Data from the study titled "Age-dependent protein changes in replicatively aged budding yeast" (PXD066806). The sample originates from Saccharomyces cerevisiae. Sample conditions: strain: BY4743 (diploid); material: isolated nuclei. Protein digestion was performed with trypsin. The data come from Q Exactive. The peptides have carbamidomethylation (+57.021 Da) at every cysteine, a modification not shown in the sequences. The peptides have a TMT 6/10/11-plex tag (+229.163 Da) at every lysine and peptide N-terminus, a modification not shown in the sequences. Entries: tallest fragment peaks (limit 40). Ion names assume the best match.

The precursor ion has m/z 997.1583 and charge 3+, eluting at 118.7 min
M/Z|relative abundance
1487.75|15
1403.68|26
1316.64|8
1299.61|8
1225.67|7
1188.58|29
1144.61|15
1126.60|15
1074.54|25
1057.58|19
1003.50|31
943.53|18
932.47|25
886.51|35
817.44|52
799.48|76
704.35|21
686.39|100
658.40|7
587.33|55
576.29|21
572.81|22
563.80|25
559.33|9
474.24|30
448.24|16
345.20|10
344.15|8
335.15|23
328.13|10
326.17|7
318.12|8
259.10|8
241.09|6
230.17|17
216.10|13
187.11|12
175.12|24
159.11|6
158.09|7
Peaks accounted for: y1 = 175.12; y2 = 335.15; y3 = 448.24; y4 = 576.29; y5 = 704.35; y6 = 817.44; y7 = 932.47; y8 = 1003.50; y9 = 1074.54; y10 = 1188.58; y11 = 1316.64; y12 = 1403.68; b1 = 345.20; b2 = 474.24; b3 = 587.33; b4 = 686.39; b5 = 799.48; b6 = 886.51; b7 = 943.53; b8 = 1057.58; b9 = 1144.61; b12 = 1487.75; y1-NH3 = 158.09; y2-NH3 = 318.12; y11-NH3 = 1299.61; b9-H2O = 1126.60; b10-H2O = 1225.67; a3 = 559.33; a4 = 658.40; int(SV-CO) = 159.11; int(SV) = 187.11; int(SQ) = 216.10; int(SGN-H2O) = 241.09; int(SGN) = 259.10; int(VED) = 344.15; tag ion = 230.17
ID: DEIVLSGNSVEDVSQNAADLQQICR, probability 0.99
Theoretical neutral mass: 2988.4661 Da
Error: -4.4 ppm
Intensity explained: 93%
Cleavages seen: 22 of 24
Precursor neutral mass: 2988.453 Da
Residues whose order the peaks leave open: V10-D12